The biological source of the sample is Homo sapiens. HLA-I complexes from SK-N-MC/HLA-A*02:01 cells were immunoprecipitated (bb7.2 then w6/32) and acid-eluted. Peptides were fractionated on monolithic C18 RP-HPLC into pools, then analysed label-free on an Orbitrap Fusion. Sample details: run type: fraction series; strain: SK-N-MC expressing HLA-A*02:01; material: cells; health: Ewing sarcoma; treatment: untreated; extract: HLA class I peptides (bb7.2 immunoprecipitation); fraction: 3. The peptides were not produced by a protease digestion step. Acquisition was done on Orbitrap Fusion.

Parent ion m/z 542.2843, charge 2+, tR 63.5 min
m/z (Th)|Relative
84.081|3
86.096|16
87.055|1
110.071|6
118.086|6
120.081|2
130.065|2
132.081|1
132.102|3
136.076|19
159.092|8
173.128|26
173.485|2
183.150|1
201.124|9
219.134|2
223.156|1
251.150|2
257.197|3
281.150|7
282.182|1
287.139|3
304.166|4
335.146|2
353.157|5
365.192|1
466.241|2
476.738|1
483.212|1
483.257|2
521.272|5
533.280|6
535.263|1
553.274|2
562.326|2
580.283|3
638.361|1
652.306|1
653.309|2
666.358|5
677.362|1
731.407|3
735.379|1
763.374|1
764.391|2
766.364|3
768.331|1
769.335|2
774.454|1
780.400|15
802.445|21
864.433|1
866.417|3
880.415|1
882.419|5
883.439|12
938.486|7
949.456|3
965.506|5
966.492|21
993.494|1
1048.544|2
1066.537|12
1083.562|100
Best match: SLSQHINWV [very high, 99%]
Mods: none | Monoisotopic mass: 1082.5509 Da | Precursor mass error: +2.9 ppm | Cleavages seen: 5 of 8 | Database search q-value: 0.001 | Precursor neutral mass: 1082.554 Da | Order not fixed by the main ion series: S1-L2, S3-H5
Assignments: 118.09 [y1] | 304.17 [y2] | 883.44 [y7] | 201.12 [b2] | 553.27 [b5] | 666.36 [b6] | 780.40 [b7] | 866.42 [y7-NH3] | 535.26 [b5-H2O] | 763.37 [b7-NH3] | 949.46 [b8-NH3] | 173.13 [a2] | 638.36 [a6] | 533.28 [precursor-H2O²⁺] | 1083.56 [precursor] | 335.15 [int SQH-H2O] | 353.16 [int SQH] | 365.19 [int HIN] | 466.24 [int LSQH] | 86.10 [imm. L/I] | 87.06 [imm. N] | 110.07 [imm. H] | 159.09 [imm. W]
Probably co-isolated: KATGYPLAYV, charge 2, m/z 541.80; its peaks: 281.15 [y2] | 521.27 [b5] | 562.33 [y5] | 731.41 [b7] | 802.45 [b8] | 965.51 [b9]